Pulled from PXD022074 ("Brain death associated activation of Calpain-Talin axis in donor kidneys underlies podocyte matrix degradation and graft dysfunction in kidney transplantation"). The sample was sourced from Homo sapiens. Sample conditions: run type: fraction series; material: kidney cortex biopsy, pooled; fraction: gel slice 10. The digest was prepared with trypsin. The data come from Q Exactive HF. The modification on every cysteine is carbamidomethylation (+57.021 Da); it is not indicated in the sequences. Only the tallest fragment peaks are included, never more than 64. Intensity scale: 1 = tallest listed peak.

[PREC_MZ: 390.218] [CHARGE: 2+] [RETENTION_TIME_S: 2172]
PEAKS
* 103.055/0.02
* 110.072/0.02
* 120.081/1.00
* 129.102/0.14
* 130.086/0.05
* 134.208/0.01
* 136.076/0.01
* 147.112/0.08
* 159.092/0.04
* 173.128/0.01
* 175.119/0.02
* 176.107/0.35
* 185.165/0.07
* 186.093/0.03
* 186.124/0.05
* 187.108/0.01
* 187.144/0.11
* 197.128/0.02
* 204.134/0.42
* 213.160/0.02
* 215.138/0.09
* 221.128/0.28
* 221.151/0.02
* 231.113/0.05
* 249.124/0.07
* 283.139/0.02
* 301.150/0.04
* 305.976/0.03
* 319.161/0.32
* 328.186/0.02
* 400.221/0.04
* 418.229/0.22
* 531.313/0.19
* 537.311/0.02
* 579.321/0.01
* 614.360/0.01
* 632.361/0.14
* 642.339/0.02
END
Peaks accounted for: {"147.112": "y1+ +K", "204.134": "y2+ +G", "319.161": "y3+ +D", "418.229": "y4+ +V", "531.313": "y5+ +I", "632.361": "y6+ +T", "249.124": "b2+ +FT", "129.102": "y1-H2O+", "130.086": "y1-NH3+", "186.124": "y2-H2O+", "187.108": "y2-NH3+", "301.150": "y3-H2O+", "400.221": "y4-H2O+", "231.113": "b2-H2O+", "221.128": "a2+", "185.165": "IV-CO internal", "187.144": "TI-CO internal", "197.128": "TI-H2O internal", "213.160": "IV internal", "215.138": "TI internal", "328.186": "IVD internal", "120.081": "immonium F"}
Top candidate: FTIVDGK
Assignment confidence: near certain, 99%
PTMs: none
Formula: C36H58N8O11
Calculated mass: 778.4225 Da
Backbone bonds with an ion: 6 of 6
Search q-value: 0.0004
Protein match: Mitochondrial inner membrane m-AAA protease component paraplegin (SPG7, Q9UQ90)
Order taken from the database: none